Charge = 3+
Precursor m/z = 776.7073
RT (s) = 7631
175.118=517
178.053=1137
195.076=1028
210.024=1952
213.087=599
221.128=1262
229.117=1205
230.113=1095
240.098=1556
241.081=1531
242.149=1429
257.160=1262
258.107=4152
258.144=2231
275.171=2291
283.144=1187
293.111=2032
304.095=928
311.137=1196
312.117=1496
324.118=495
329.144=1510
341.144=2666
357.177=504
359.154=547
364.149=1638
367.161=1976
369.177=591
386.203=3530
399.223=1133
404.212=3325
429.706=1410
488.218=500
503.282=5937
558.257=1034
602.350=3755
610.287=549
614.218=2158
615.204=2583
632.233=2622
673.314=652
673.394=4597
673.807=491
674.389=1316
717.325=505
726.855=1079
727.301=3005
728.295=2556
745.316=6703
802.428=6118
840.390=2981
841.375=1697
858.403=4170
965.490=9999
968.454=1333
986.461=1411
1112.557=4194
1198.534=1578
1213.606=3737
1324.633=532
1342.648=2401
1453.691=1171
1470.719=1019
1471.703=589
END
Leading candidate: QEAMGDLIQETFYEAVVEQK (prob. 99%)
Mods: none
Molecular formula: C102H158N24O36S
Bond coverage: 14 of 19
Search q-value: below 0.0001
Protein match: Trigger factor (tig, Q9I2U2)
Protein's organism: Pseudomonas aeruginosa
Order taken from the database: Q1-E2, M4-D6, E14-A15, Q19-K20
Ions assigned: internal DL = 229.12; a_2+ = 230.11; b_2-H2O+ = 240.10; b_2-NH3+ = 241.08; internal IQ = 242.15; y_2-H2O+ = 257.16; b_2+ = 258.11; y_2-NH3+ = 258.14; y_2+ = 275.17; internal YE = 293.11; internal MGD = 304.10; b_3-H2O+ = 311.14; b_3-NH3+ = 312.12; b_3+ = 329.14; internal QET-H2O = 341.14; internal VEQ = 357.18; internal QET = 359.15; internal YEA = 364.15; y_3-H2O+ = 386.20; internal GDLI = 399.22; y_3+ = 404.21; y_4+ = 503.28; y_5+ = 602.35; b_6-H2O+ = 614.22; b_6-NH3+ = 615.20; b_6+ = 632.23; a_7+ = 717.33; y_12-H2O++ = 726.86; b_7-H2O+ = 727.30; b_7-NH3+ = 728.30; b_7+ = 745.32; y_7+ = 802.43; b_8-H2O+ = 840.39; b_8-NH3+ = 841.38; b_8+ = 858.40; y_8+ = 965.49; b_9-H2O+ = 968.45; b_9+ = 986.46; y_9+ = 1112.56; b_11-H2O+ = 1198.53; y_10+ = 1213.61; y_11-H2O+ = 1324.63; y_11+ = 1342.65; y_12-NH3+ = 1453.69; y_12+ = 1470.72

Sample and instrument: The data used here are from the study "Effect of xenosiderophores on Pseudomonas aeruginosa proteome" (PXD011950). The sample was obtained from Pseudomonas aeruginosa PAO1. Cells lysed by sonication; protein precipitated with ammonium acetate in methanol, reduced, alkylated and digested with trypsin; nanoLC-MS/MS on an EASY-nLC 1000 with a Q Exactive Plus, label-free shotgun proteomics. The sample: strain: PAO1; material: cell lysate; medium: iron-starvation medium. Protease used: trypsin.